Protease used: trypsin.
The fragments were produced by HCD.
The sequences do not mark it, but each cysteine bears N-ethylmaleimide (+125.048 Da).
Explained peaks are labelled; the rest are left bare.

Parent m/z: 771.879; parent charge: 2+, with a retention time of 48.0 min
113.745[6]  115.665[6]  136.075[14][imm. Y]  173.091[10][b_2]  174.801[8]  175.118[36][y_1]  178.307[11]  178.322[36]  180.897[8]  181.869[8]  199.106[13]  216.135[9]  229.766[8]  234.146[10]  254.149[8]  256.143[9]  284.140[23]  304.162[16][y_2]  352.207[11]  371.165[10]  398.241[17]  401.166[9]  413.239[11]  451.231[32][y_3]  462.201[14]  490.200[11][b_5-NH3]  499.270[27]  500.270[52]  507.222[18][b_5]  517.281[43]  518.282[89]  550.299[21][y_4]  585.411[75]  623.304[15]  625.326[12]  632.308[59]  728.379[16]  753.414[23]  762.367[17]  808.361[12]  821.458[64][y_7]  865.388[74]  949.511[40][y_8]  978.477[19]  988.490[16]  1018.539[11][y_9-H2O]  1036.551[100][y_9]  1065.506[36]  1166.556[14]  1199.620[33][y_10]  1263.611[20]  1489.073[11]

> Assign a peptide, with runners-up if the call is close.
ATGNYSQGTIVFER
Confidence: near certain, 99%

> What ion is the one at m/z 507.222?
The ion observed at m/z 507.222 is b_5. It represents the first 5 residues (ATGNY), charge 1+.